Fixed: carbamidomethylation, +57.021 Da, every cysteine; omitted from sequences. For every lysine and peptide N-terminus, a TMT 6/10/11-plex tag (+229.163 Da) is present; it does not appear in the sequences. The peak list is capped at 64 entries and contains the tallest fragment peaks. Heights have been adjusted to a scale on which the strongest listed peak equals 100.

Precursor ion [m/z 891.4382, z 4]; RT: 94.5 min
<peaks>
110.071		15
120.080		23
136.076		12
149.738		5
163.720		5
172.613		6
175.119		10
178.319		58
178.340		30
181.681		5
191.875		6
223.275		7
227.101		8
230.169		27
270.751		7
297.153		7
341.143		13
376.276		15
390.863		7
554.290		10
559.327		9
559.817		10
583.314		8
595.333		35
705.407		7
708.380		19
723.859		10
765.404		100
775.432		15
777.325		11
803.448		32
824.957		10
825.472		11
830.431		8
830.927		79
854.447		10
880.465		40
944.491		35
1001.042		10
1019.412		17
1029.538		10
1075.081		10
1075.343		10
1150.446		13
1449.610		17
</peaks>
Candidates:
  KICEEAPENMVQLLGELMNQSHMSCR: firm
PTMs: only the fixed ones
Formula: C142[13C]8H250N40[15N]2O47S5
Theoretical neutral mass: 3561.7276 Da
Precursor error: -1.1 ppm
Explained intensity: 57%
Cleavages seen: 13 of 25
Protein's organism: Homo sapiens
Precursor neutral mass: 3561.724 Da
Order taken from the database: K1-E5, P7-E8, G15-L17, N19-Q20, S21-C25
Assignments:
y1: 175.119
y6: 777.325
y8: 1019.412
y9: 1150.446
y12: 1449.610
b5 2+: 559.817
b6 2+: 595.333
b8 2+: 708.380
b9 2+: 765.404
b10 2+: 830.927
b11 2+: 880.465
b12 2+: 944.491
b13 2+: 1001.042
internal PE: 227.101
internal PEN: 341.143
H immonium: 110.071
tag ion: 230.169

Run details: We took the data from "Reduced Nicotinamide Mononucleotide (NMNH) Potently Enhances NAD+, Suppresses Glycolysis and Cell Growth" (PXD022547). Organism: Homo sapiens. Sample conditions: material: cultured cells. The digestion used trypsin. Instrument used: Orbitrap Fusion Lumos. Fragmentation used: HCD.